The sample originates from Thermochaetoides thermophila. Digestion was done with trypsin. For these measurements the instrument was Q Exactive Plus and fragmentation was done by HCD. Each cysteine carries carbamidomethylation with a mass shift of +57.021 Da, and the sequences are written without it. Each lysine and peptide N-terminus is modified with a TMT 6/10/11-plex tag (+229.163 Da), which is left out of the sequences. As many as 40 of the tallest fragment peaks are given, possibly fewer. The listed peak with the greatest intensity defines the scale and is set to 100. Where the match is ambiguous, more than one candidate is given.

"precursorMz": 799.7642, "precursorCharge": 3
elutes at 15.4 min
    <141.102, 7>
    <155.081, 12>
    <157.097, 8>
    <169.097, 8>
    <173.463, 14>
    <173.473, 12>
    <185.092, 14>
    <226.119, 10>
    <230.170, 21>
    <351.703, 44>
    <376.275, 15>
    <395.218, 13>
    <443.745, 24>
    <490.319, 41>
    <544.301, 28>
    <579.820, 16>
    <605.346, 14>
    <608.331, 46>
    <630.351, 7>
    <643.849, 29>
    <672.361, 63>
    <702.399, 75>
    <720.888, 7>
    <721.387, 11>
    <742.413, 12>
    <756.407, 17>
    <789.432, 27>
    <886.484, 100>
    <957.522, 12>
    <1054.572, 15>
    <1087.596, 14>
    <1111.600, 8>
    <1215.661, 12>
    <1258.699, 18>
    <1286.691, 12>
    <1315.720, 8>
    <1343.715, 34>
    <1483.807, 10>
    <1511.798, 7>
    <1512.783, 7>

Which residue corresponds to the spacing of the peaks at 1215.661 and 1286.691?
Peak-to-peak difference 71.030; matches alanine (A), residue mass 71.037.

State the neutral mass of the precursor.
2396.271 Da, found by subtracting 1.00728 from the m/z and multiplying the difference by 3.

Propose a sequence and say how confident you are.
RPTSSVTEAGAGPAPSPDNK
Confidence: 99%

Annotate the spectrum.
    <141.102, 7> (internal PA-CO)
    <155.081, 12> (internal GP)
    <157.097, 8> (internal PS-CO)
    <169.097, 8> (internal PA)
    <173.463, 14> (none)
    <173.473, 12> (none)
    <185.092, 14> (internal PS)
    <226.119, 10> (internal AGP)
    <230.170, 21> (whole tag)
    <351.703, 44> (y4++)
    <376.275, 15> (y1)
    <395.218, 13> (y5++)
    <443.745, 24> (y6++)
    <490.319, 41> (y2)
    <544.301, 28> (b8++)
    <579.820, 16> (b9++)
    <605.346, 14> (y3)
    <608.331, 46> (b10++)
    <630.351, 7> (none)
    <643.849, 29> (b11++)
    <672.361, 63> (b12++)
    <702.399, 75> (y4)
    <720.888, 7> (b13++)
    <721.387, 11> (b13++ iso1)
    <742.413, 12> (none)
    <756.407, 17> (b14++)
    <789.432, 27> (y5)
    <886.484, 100> (y6)
    <957.522, 12> (y7)
    <1054.572, 15> (y8)
    <1087.596, 14> (b8)
    <1111.600, 8> (y9)
    <1215.661, 12> (b10)
    <1258.699, 18> (a11)
    <1286.691, 12> (b11)
    <1315.720, 8> (a12)
    <1343.715, 34> (b12)
    <1483.807, 10> (a14)
    <1511.798, 7> (b14)
    <1512.783, 7> (none)

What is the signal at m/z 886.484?
Ion y6 is the peak at m/z 886.484: the last 6 residues (PSPDNK), charge 1+.